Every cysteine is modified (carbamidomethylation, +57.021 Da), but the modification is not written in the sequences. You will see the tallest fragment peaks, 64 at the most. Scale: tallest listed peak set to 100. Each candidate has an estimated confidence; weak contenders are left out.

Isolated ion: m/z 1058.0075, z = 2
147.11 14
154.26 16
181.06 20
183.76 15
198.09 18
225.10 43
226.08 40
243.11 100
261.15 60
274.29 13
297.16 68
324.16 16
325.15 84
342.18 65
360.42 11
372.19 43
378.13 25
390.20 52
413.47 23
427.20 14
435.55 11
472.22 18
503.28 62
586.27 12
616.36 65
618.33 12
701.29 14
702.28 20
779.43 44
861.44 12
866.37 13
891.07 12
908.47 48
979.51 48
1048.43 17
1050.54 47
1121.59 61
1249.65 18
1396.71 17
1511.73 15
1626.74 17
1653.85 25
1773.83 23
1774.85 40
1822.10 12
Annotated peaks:
- y1, 147.11
- y2, 261.15
- y3, 390.20
- y4, 503.28
- y5, 616.36
- y6, 779.43
- y7, 908.47
- y8, 979.51
- y9, 1050.54
- y10, 1121.59
- y11, 1249.65
- y12, 1396.71
- y13, 1511.73
- y15, 1773.83
- b2, 243.11
- b3, 342.18
- b7, 866.37
- y3-H2O, 372.19
- b2-H2O, 225.10
- b2-NH3, 226.08
- b3-H2O, 324.16
- b3-NH3, 325.15
- b4-NH3, 472.22
- b5-H2O, 586.27
- b6-H2O, 701.29
- b6-NH3, 702.28
- b9-NH3, 1048.43
- int. FDD, 378.13
Match: QNVFDDFQAAAEYLIENK
Reliability: very high, 99%
PTMs: none
Share of listed intensity explained: 76%
Cleavages seen: 15 of 17
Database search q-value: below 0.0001
Neutral mass: 2114.000 Da
Residues whose order the peaks leave open: Q1-N2, F4-D5

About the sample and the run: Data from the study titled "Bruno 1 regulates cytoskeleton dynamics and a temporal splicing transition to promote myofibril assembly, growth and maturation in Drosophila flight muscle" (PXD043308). Species sampled: Drosophila melanogaster. Recorded for this sample: material: flight muscle. Protease: trypsin. Peptides were fragmented with HCD and the spectra were recorded on Q Exactive HF.